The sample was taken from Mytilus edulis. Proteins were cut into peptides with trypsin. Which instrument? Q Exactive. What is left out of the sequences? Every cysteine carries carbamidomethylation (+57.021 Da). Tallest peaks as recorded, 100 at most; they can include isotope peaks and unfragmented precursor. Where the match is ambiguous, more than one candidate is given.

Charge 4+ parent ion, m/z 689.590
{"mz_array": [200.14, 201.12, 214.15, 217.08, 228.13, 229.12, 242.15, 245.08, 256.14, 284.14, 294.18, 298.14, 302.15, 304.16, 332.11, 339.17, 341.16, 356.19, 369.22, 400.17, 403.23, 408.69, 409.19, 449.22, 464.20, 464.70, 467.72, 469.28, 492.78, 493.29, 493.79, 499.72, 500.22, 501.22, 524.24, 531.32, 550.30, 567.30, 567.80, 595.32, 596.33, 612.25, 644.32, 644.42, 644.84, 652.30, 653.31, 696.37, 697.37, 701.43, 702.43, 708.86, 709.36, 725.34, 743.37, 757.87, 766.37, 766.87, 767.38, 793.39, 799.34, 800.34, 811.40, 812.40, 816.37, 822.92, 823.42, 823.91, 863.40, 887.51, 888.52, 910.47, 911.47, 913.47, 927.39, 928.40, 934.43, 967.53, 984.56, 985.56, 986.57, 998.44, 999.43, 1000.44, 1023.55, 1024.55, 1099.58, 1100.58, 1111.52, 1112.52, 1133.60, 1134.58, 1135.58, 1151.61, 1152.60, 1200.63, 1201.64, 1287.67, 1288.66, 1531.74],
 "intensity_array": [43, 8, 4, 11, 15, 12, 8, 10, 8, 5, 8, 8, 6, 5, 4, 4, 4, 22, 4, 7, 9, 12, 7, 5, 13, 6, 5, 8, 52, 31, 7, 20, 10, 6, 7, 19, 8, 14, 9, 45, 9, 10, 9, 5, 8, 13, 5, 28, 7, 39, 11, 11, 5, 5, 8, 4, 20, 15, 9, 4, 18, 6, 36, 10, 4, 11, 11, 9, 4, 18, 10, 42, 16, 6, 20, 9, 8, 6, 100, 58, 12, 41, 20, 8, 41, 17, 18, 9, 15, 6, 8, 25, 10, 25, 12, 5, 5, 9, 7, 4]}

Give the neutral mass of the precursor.
Take the m/z, subtract 1.00728, multiply what remains by 4, and you get 2754.331 Da.

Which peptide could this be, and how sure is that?
DSIAHQMQSILDESTDPWGIKVER
Reliability: very high, 99%

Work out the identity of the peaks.
304.16 y2
403.23 y3
531.32 y4
644.42 y5
701.43 y6
887.51 y7
984.56 y8
492.78 y8²⁺
1099.58 y9
550.30 y9²⁺
1200.63 y10
1287.67 y11
708.86 y12²⁺
1531.74 y13
766.37 y13²⁺
822.92 y14²⁺
524.24 b5
652.30 b6
998.44 b9
499.72 b9²⁺
1111.52 b10
967.53 y8-NH3
757.87 y13-NH3²⁺
298.14 b3-H2O
201.12 int(SI)
217.08 int(ES)
229.12 int(LD)
245.08 int(DE)
256.14 int(PW-CO)
284.14 int(PW)
332.11 int(DES)
341.16 int(PWG)
493.29 y8²⁺ isotope
493.79 y8²⁺ 2nd isotope
500.22 b9²⁺ isotope
702.43 y6 isotope
709.36 y12²⁺ isotope
766.87 y13²⁺ isotope
767.38 y13²⁺ 2nd isotope
823.42 y14²⁺ isotope
823.91 y14²⁺ 2nd isotope
888.52 y7 isotope
985.56 y8 isotope
986.57 y8 2nd isotope
999.43 b9 isotope
1000.44 b9 2nd isotope
1100.58 y9 isotope
1112.52 b10 isotope
1201.64 y10 isotope

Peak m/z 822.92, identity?
The annotation at m/z 822.92 is y14²⁺, which stands for the last 14 residues (LDESTDPWGIKVER), charge 2+.